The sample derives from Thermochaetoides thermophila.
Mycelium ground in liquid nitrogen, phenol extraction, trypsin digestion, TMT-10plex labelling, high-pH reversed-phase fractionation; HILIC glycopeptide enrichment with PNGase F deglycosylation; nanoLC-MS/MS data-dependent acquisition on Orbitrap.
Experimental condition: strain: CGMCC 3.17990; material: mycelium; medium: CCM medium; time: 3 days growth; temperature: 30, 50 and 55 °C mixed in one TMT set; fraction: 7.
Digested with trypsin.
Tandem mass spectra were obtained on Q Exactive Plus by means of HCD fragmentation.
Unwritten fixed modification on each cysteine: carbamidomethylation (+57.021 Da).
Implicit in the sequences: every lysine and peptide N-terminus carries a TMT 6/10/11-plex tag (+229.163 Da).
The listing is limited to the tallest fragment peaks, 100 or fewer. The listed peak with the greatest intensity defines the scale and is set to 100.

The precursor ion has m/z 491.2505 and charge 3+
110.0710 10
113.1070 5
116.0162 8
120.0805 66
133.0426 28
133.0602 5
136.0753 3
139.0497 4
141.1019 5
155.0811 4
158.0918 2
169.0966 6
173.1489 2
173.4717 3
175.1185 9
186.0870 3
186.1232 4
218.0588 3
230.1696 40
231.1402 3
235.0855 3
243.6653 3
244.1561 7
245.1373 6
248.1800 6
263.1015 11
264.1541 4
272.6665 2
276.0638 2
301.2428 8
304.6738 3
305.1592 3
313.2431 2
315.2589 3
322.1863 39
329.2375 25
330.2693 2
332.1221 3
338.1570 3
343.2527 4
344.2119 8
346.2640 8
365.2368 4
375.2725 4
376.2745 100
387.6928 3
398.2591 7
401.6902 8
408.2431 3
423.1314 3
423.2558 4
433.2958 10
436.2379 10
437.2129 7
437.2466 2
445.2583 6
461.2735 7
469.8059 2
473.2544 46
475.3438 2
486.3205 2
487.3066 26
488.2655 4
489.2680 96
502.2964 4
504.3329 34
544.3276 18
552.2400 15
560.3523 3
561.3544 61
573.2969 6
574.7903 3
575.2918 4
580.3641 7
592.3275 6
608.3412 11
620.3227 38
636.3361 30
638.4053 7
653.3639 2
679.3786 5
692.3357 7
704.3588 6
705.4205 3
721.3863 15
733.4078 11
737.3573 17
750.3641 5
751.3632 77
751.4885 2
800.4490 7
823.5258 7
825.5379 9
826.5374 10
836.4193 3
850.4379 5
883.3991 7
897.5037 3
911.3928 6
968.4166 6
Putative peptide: VCFDCGQK
Confidence in the match: high, 99%
Modified residues: only the fixed ones
Theoretical neutral mass: 1470.7365 Da
Explained intensity: 60%
Organism: Chaetomium thermophilum
Measured neutral mass: 1470.730 Da
Order taken from the database: none
Peak assignments: 120.0805 [immonium F]; 133.0426 [immonium C(cam)]; 158.0918 [GQ-CO internal]; 186.0870 [GQ internal]; 218.0588 [CG internal]; 230.1696 [whole tag]; 244.1561 [y2-NH3(2+)]; 263.1015 [FD internal]; 272.6665 [y3-NH3(2+)]; 276.0638 [DC internal]; 301.2428 [a1]; 329.2375 [b1]; 376.2745 [y1]; 423.1314 [CFD internal]; 461.2735 [a2]; 486.3205 [y2-H2O]; 487.3066 [y2-NH3]; 489.2680 [b2]; 504.3329 [y2]; 544.3276 [y3-NH3]; 561.3544 [y3]; 608.3412 [a3]; 636.3361 [b3]; 704.3588 [y4-NH3]; 721.3863 [y4]; 751.3632 [b4]; 836.4193 [y5]; 883.3991 [a5]; 911.3928 [b5]; 968.4166 [b6]